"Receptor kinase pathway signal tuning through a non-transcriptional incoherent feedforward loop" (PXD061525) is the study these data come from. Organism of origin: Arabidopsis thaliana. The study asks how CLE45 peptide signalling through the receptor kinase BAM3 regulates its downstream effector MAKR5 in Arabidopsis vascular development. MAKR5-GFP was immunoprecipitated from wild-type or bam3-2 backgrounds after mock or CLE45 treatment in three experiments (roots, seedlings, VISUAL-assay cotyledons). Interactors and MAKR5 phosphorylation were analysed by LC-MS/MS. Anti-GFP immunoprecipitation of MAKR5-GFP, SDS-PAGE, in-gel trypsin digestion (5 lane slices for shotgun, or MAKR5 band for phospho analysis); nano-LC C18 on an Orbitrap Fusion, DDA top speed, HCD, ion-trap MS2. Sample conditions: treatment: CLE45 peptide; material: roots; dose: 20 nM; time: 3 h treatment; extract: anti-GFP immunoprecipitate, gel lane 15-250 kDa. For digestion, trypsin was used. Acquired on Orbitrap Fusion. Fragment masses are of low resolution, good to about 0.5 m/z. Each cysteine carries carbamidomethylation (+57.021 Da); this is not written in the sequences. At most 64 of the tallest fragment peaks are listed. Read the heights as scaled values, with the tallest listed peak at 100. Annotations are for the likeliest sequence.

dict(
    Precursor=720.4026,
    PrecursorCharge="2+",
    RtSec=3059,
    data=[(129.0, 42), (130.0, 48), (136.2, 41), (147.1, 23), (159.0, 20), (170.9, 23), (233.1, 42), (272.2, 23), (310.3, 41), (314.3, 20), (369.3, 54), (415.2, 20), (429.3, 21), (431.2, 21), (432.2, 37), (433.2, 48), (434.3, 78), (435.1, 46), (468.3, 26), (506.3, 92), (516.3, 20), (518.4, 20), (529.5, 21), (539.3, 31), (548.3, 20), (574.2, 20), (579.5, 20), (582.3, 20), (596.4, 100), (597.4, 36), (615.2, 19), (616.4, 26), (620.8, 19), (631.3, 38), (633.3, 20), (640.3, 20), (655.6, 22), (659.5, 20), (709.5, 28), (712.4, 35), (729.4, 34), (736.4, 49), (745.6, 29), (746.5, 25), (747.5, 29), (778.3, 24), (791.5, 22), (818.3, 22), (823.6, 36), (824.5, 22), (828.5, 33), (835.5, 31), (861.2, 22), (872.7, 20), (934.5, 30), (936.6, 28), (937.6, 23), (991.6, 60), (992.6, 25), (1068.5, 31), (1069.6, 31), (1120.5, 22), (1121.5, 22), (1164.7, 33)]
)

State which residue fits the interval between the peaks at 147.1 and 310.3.
The difference is 163.2, which corresponds to tyrosine (Y), residue mass 163.1.

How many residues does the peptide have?
Length: 12 residues.

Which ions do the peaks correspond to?
| m/z | ion |
|---|---|
| 147.1 | y1 +K |
| 310.3 | y2 +Y |
| 506.3 | y4 +PV |
| 736.4 | y6 +MV |
| 823.6 | y7 +S |
| 936.6 | y8 +I |
| 1164.7 | y10 +DI |
| 835.5 | b7 |
| 934.5 | b8 +V |
| 516.3 | b9²⁺ or y9-H2O²⁺ |
| 136.2 | immonium Y |
| 824.5 | y7 iso1 |

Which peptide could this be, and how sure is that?
KFDIISMVPVYK (0.99)

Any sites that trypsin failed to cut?
1, C-terminal to K1.

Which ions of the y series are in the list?
y1, y2, y4, y6, y7, y8 and y10.

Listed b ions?
b7 and b8.